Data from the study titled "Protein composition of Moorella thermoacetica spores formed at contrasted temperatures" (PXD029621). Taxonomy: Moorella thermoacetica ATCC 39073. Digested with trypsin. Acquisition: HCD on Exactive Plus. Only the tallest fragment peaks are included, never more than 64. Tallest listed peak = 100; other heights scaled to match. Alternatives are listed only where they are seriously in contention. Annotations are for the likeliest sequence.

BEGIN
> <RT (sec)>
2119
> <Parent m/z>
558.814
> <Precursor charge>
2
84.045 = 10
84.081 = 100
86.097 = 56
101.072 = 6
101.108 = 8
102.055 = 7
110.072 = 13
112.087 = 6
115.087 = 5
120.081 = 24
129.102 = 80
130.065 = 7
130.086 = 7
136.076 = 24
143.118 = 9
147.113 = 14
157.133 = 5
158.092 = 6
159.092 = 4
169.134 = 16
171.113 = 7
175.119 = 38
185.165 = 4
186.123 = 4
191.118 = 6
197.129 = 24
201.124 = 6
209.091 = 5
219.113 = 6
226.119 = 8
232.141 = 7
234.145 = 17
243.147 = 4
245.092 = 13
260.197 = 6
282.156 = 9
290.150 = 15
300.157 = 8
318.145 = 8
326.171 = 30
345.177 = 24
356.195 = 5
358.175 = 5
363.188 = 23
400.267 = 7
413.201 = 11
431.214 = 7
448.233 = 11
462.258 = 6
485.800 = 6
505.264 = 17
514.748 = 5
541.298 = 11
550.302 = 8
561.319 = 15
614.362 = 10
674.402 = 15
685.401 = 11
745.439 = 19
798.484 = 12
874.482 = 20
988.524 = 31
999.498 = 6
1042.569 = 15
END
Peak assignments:
175.119,y1 +R
448.233,y4 +AMA
561.319,y5 +L
674.402,y6 +L
745.439,y7 +A
874.482,y8 +E
988.524,y9 +N
243.147,b2 +KN
158.092,y1-NH3
226.119,b2-NH3
101.108,a1
550.302,p-NH3++
84.045,imm E-H2O
84.081,imm K-NH3
86.097,imm L/I
102.055,imm E
112.087,imm R-NH3
Ranking:
1. KNEALLAMAR (prob. 99%)
Calculated mass: 1115.6121 Da | Matched intensity: 39% | Bond coverage: 7 of 9 | Precursor neutral mass: 1115.613 Da